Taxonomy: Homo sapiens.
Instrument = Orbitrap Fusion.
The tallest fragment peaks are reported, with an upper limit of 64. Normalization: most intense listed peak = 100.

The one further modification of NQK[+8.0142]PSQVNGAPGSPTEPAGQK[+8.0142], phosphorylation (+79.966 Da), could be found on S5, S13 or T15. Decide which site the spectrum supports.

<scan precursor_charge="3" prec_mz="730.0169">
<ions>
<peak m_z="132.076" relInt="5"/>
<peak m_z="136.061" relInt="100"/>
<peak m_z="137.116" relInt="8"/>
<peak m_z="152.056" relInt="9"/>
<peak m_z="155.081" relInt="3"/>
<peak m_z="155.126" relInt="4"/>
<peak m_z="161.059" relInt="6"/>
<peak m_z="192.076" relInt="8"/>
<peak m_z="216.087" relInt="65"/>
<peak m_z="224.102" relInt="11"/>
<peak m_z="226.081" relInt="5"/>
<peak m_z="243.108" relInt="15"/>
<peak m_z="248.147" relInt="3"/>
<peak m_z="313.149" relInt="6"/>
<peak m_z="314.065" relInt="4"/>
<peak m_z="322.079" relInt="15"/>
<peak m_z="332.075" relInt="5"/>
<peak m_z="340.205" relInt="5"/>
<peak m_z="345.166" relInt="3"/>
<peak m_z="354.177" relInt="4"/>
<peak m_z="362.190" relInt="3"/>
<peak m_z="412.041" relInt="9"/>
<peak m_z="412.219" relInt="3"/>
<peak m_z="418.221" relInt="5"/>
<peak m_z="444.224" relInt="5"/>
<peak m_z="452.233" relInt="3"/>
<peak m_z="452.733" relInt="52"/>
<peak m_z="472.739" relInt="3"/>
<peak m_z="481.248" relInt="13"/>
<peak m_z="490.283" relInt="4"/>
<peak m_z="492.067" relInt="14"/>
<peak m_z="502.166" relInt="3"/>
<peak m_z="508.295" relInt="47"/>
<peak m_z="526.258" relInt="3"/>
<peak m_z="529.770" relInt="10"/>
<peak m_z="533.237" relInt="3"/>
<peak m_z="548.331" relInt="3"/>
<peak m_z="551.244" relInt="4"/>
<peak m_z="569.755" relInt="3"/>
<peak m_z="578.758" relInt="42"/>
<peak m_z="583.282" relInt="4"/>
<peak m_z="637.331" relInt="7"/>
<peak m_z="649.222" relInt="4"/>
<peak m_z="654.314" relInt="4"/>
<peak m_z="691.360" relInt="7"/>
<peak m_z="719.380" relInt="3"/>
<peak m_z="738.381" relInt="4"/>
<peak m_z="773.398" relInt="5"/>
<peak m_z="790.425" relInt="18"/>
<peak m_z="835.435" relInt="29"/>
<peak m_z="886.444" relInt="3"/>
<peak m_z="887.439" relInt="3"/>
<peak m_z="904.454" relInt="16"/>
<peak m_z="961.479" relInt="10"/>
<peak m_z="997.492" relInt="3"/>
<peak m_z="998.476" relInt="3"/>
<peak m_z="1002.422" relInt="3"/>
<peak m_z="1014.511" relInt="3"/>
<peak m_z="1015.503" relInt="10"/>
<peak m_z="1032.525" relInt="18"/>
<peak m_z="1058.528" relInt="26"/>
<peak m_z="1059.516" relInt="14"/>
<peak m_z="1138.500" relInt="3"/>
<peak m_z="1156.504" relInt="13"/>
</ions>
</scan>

The modified residue is S13: NQK[+8.0142]PSQVNGAPGS[+79.9663]PTEPAGQK[+8.0142]. Fits S13, not T15: y8^2 at 418.221, y7 at 738.381 and y8 at 835.435. ion(s): y11^2 at 578.758, b7 at 790.425 and b10 at 1032.525 | fits: S13 | does not fit: S5.

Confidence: 99%
Matched peaks:
y1	155.126
y3	340.205
y5	508.295
y6	637.331
y7	738.381
y8	835.435
y8^2	418.221
y9	1002.422
y11	1156.504
y11^2	578.758
b2	243.108
b6	691.360
b7	790.425
b8	904.454
b8^2	452.733
b9	961.479
b9^2	481.248
b10	1032.525
y1-H2O	137.116
y11-H3PO4	1058.528
y11-H2O	1138.500
y11-H3PO4^2	529.770
y11-H2O^2	569.755
b2-NH3	226.081
b3-NH3	362.190
b7-NH3	773.398
b8-H2O	886.444
b8-NH3	887.439
b8-NH3^2	444.224
b9-NH3^2	472.739
b10-H2O	1014.511
b10-NH3	1015.503
internal PG	155.081
internal PSQ	313.149
internal PGS[+79.9663]	322.079
internal PAGQ	354.177
internal PSQV	412.219
internal PSQVN	526.258
internal PSQVNG	583.282
internal PGS[+79.9663]PTE	649.222
y11-H3PO4 13C	1059.516